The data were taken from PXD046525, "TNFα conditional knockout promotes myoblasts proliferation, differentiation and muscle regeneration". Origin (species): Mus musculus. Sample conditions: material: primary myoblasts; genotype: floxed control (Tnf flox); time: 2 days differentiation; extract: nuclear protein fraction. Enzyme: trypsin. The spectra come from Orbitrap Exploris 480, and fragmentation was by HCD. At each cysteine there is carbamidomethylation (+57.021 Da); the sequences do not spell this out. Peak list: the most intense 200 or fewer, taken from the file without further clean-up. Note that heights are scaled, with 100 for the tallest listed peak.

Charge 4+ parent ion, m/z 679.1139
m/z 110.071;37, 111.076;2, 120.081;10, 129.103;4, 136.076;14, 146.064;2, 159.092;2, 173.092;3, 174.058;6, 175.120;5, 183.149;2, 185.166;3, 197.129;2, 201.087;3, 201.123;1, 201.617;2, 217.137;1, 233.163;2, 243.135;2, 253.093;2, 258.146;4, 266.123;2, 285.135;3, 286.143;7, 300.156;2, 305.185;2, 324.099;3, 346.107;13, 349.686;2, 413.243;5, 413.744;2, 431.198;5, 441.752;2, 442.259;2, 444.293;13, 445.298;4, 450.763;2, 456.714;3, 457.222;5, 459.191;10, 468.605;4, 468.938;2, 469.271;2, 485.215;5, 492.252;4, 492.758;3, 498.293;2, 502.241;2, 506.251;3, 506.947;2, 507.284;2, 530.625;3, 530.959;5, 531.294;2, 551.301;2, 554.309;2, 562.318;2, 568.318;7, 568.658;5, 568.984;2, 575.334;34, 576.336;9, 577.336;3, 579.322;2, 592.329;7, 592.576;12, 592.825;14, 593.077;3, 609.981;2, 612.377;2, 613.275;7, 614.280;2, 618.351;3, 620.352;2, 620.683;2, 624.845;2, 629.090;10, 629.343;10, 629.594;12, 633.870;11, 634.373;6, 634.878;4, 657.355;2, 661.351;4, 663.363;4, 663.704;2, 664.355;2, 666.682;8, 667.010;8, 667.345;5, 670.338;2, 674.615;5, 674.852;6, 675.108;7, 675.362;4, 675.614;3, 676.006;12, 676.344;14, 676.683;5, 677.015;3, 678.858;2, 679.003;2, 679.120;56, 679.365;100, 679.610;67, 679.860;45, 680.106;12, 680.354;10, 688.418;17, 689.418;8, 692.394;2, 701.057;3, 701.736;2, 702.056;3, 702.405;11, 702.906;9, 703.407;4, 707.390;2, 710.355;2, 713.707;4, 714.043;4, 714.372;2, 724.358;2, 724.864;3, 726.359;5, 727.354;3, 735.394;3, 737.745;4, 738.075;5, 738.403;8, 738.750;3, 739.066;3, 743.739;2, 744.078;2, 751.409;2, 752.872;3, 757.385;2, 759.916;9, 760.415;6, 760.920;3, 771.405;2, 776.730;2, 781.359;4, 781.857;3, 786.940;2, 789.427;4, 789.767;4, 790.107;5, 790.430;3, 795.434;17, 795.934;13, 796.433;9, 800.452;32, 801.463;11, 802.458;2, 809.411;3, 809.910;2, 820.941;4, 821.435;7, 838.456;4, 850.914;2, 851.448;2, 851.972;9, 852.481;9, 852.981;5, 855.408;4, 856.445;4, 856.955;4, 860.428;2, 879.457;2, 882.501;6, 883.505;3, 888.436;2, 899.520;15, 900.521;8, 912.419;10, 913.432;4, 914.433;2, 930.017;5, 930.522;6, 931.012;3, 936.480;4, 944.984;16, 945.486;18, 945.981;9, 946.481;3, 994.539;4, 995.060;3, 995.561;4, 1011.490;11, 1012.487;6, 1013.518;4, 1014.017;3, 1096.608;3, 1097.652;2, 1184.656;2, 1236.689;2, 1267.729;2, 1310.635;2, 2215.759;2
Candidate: AEFHQIEGVIADHGLTLGHLMGVLR
Confidence in the match: very strong
Chemical formula: C121H193N35O34S
Calculated monoisotopic mass: 2712.4170 Da
Share of listed intensity explained: 52%
Bond coverage: 22 of 24
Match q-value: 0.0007
Source protein: Phenylalanine--tRNA ligase alpha subunit (Farsa, Q8C0C7)
Observed mass: 2712.426 Da
Termini: one end was not made by the enzyme
Matched peaks: 110.071 imm(H), 111.076 imm(H) isotope, 120.081 imm(F), 173.092 a2, 175.120 y1, 201.087 b2, 243.135 internal IE, 253.093 internal DH, 266.123 internal HQ, 285.135 internal FH, 300.156 internal IEG, 413.243 y7++, 413.744 y7++ isotope, 441.752 y8++, 444.293 y4, 445.298 y4 isotope, 456.714 b8++, 457.222 a4, 468.605 y13+++, 468.938 y13+++ isotope, 469.271 y13+++ 2nd isotope, 485.215 b4, 498.293 y9++, 502.241 b14+++, 506.251 b9++, 506.947 y14+++, 507.284 y14+++ isotope, 530.625 y15+++, 530.959 y15+++ isotope, 531.294 y15+++ 2nd isotope, 568.318 y16+++, 575.334 y5, 576.336 y5 isotope, 577.336 y5 2nd isotope, 592.329 y22++++, 592.576 y22++++ isotope, 592.825 y22++++ 2nd isotope, 593.077 y22++++ 3rd isotope, 613.275 b5, 614.280 b5 isotope, 620.352 y18+++, 620.683 y18+++ isotope, 629.090 y23++++, 629.343 y23++++ isotope, 629.594 y23++++ 2nd isotope, 633.870 y12++, 634.373 y12++ isotope, 634.878 y12++ 2nd isotope, 661.351 y24++++, 663.363 y19+++, 674.615 p-H2O++++, 674.852 p-NH3++++, 675.108 p-NH3++++ isotope, 675.362 p-NH3++++ 2nd isotope, 675.614 p-NH3++++ 3rd isotope, 676.006 b19+++, 676.344 b19+++ isotope, 676.683 b19+++ 2nd isotope, 677.015 b19+++ 3rd isotope, 688.418 y6, 689.418 y6 isotope, 701.057 y20+++, 702.405 y13++, 702.906 y13++ isotope, 703.407 y13++ 2nd isotope, 713.707 b20+++, 714.043 b20+++ isotope, 714.372 b20+++ 2nd isotope, 724.358 b13++, 724.864 b13++ isotope, 726.359 b6, 743.739 y21+++, 744.078 y21+++ isotope, 751.409 y14-NH3++, 752.872 b14++, 757.385 b21+++, 759.916 y14++, 760.415 y14++ isotope, 760.920 y14++ 2nd isotope, 789.427 y22+++, 789.767 y22+++ isotope, 790.107 y22+++ 2nd isotope, 795.434 y15++, 795.934 y15++ isotope, 796.433 y15++ 2nd isotope, 809.411 b15++, 809.910 b15++ isotope, 838.456 y23+++, 850.914 b16-H2O++, 851.972 y16++, 852.481 y16++ isotope, 852.981 y16++ 2nd isotope, 855.408 b7, 882.501 y8, 883.505 y8 isotope, 912.419 b8, 930.017 y18++, 930.522 y18++ isotope, 936.480 b18-NH3++, 944.984 b18++, 945.486 b18++ isotope, 945.981 b18++ 2nd isotope, 946.481 b18++ 3rd isotope, 994.539 y19++, 1011.490 b9, 1012.487 b9 isotope, 1013.518 b19++, 1014.017 b19++ isotope, 1310.635 b12